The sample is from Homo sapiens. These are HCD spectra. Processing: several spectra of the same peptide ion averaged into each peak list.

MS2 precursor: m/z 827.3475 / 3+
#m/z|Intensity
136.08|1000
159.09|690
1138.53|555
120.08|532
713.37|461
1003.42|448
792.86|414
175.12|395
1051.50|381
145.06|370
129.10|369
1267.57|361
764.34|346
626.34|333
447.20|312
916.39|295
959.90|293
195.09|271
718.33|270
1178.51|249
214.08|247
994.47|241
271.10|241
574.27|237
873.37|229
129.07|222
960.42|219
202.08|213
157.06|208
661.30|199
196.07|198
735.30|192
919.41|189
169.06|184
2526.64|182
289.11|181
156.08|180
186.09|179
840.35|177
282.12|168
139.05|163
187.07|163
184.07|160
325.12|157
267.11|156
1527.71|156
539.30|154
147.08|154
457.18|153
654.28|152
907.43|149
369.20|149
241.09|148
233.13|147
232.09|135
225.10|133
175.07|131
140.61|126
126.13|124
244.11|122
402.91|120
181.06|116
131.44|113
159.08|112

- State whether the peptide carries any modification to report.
  Yes (carbamidomethylation on C9).

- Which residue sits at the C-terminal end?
  Arginine (R)

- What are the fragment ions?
  175.12: y1 +R
369.20: y3 +GH
539.30: y5 +GL
626.34: y6 +S
713.37: y7 +S
907.43: y9 +GH
994.47: y10 +S
1051.50: y11 +G
1138.53: y12 +S
1267.57: y13 +E
1527.71: y15 +PY
764.34: y15++
792.86: y16++ +G
916.39: y18++ +SC(cam)
959.90: y19++ +S
1003.42: y20++ +S
145.06: b2 +SG
232.09: b3 +S
289.11: b4 +G
233.13: y4-NH3++
214.08: b3-H2O
271.10: b4-H2O
457.18: b5-H2O
147.08: internal SS-CO
157.06: internal SS-H2O
175.07: internal SS
184.07: internal GSG-H2O
195.09: internal GH
202.08: internal GSG
225.10: internal HS
244.11: internal GW
282.12: internal SGH
136.08: immonium Y
159.09: immonium W
960.42: y19++ 13C

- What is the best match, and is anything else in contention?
  * SGSGWSSSC(cam)GPYESGSGHSSGLGHR	almost certain